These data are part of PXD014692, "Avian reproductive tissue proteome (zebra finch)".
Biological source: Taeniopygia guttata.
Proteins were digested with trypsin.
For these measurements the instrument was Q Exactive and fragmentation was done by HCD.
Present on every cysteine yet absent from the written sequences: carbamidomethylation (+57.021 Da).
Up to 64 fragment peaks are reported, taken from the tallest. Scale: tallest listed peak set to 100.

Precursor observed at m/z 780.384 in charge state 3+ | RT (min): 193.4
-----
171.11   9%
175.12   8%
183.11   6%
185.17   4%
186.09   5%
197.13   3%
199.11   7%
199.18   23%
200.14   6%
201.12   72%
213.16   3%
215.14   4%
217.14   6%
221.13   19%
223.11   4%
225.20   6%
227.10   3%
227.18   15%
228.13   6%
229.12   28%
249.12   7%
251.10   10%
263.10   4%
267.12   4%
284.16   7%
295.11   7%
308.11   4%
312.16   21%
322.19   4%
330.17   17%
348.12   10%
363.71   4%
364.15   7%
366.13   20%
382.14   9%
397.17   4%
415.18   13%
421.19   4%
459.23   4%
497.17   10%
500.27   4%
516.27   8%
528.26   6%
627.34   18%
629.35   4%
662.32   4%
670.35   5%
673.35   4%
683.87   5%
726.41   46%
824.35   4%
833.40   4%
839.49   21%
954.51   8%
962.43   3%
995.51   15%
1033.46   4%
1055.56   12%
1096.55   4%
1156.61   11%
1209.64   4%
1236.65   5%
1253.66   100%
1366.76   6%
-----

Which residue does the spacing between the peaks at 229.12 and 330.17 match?
A difference of 101.05 is observed; it matches threonine (T), residue mass 101.05.

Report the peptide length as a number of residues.
It contains 20 residues.

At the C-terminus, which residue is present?
Arginine, written R.

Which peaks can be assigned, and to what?
y1 175.12, y2 322.19, y4 516.27, y5 629.35, y6 726.41, y6 2+ 363.71, y7 839.49, y8 954.51, y9 1055.56, y10 1156.61, y11 1253.66, y11 2+ 627.34, y12 1366.76, y12 2+ 683.87, b2 229.12, b3 330.17, y11-NH3 1236.65, b3-H2O 312.16, b7-H2O 824.35, a2 201.12, internal LG 171.11, internal LT-H2O 197.13, internal PT 199.11, internal LT 215.14, internal TF-CO 221.13, internal SY-CO 223.11, internal TF 249.12, internal SY 251.10, internal FD 263.10, internal YM-CO 267.12, internal YM 295.11, internal DSY-H2O 348.12, internal TFD 364.15, internal DSY 366.13, internal SYM 382.14, internal PTTD 415.18

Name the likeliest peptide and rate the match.
1) DLTFDSYMIPTTDLPLGHFR: almost certain, 99%

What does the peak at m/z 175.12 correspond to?
m/z: 175.12 | Ion: y1 | Description: the last residue (R), charge 1+

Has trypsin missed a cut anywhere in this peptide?
Missed cleavages: none.